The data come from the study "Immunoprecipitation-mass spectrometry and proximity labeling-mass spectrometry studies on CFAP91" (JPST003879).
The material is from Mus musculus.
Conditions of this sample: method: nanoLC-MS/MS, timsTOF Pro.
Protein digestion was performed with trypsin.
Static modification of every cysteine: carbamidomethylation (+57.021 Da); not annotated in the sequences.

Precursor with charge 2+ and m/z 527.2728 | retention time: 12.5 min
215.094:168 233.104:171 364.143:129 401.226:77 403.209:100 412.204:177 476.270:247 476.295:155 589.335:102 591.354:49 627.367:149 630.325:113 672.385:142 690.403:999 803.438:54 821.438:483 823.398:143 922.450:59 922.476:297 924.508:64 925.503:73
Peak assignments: b3 at 364.143, y4 at 476.270, y6-H2O at 672.385, y6 at 690.403, y7-H2O at 803.438, y7 at 821.438, y8 at 922.476
Ranking:
* MTMTLGLMR	almost certain, 98%
PTMs: none | Elemental formula: C43H80N12O12S3 | Theoretical neutral mass: 1052.5181 Da | Intensity explained: 60% | Bond coverage: 4 of 8 | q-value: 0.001 | From protein: Tektin-like protein 1 (Tektl1, Q9D4K7) | Species: Mus musculus | Measured neutral mass: 1052.531 Da